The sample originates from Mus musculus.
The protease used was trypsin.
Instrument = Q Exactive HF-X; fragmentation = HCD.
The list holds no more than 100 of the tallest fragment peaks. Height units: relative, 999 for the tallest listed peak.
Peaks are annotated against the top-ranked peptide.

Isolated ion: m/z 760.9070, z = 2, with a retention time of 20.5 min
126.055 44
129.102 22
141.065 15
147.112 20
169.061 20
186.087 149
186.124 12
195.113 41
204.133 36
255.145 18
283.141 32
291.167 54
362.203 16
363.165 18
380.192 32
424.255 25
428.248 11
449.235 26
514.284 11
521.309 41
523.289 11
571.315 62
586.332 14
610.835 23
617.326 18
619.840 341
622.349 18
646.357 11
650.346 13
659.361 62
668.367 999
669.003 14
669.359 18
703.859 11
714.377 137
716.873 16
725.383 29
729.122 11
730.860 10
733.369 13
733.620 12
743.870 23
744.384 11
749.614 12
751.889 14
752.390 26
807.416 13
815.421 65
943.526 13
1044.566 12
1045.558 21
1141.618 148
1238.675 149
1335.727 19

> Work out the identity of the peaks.
129.102 is y(1)-H2O+; 147.112 is y(1)+; 169.061 is b(2)-NH3+; 186.087 is b(2)+; 186.124 is y(2)-H2O+; 195.113 is internal PP; 204.133 is y(2)+; 255.145 is a(3)+; 283.141 is b(3)+; 291.167 is y(3)+; 362.203 is y(4)+; 363.165 is b(4)-NH3+; 380.192 is b(4)+; 424.255 is internal PPTK; 428.248 is internal PTKT; 449.235 is y(5)+; 521.309 is internal PPPTK; 571.315 is y(12)++; 610.835 is y(13)-H2O++; 617.326 is y(7)+; 619.840 is y(13)++; 659.361 is y(14)-H2O++; 668.367 is y(14)++; 714.377 is y(8)+; 716.873 is y(15)-NH3++; 725.383 is y(15)++; 752.390 is parent-NH3++; 815.421 is y(9)+; 943.526 is y(10)+; 1044.566 is y(11)+; 1141.618 is y(12)+; 1238.675 is y(13)+; 1335.727 is y(14)+

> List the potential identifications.
ANPPPTKTPPASASGK
Estimated confidence: 99%